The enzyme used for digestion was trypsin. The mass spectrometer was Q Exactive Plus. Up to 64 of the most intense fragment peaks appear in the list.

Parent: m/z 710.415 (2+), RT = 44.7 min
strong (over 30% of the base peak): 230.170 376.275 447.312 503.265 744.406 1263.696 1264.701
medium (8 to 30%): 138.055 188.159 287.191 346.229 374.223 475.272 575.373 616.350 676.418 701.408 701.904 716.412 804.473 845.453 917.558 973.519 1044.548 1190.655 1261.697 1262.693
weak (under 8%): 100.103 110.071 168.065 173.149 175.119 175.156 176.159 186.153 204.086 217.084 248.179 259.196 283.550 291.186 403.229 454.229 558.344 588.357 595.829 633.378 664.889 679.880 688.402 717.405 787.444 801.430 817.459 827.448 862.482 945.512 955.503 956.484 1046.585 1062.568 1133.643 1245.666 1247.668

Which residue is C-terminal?
Lysine, written K.

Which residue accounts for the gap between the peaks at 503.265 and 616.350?
Subtraction gives 113.085, which matches the residue mass of leucine or isoleucine (L/I) (113.084).

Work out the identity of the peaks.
[(376.275, "y1"), (447.312, "y2"), (575.373, "y3"), (676.418, "y4"), (804.473, "y5"), (917.558, "y6"), (1133.643, "y8"), (287.191, "b1"), (374.223, "b2"), (503.265, "b3"), (616.350, "b4"), (744.406, "b5"), (845.453, "b6"), (973.519, "b7"), (1044.548, "b8"), (558.344, "y3-NH3"), (787.444, "y5-NH3"), (827.448, "b6-H2O"), (955.503, "b7-H2O"), (956.484, "b7-NH3"), (259.196, "a1"), (346.229, "a2"), (475.272, "a3"), (588.357, "a4"), (716.412, "a5"), (817.459, "a6"), (701.408, "parent-H2O(2+)"), (701.904, "parent-NH3(2+)"), (217.084, "int SE"), (230.170, "tag ion")]

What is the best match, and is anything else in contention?
(tmt)-GSELQTQAK(tmt) - almost certain

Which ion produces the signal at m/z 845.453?
mz=845.453; ion=b6; description=the first 6 residues (GSELQT), charge 1+

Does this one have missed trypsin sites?
None present.

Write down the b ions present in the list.
b1, b2, b3, b4, b5, b6, b7 and b8.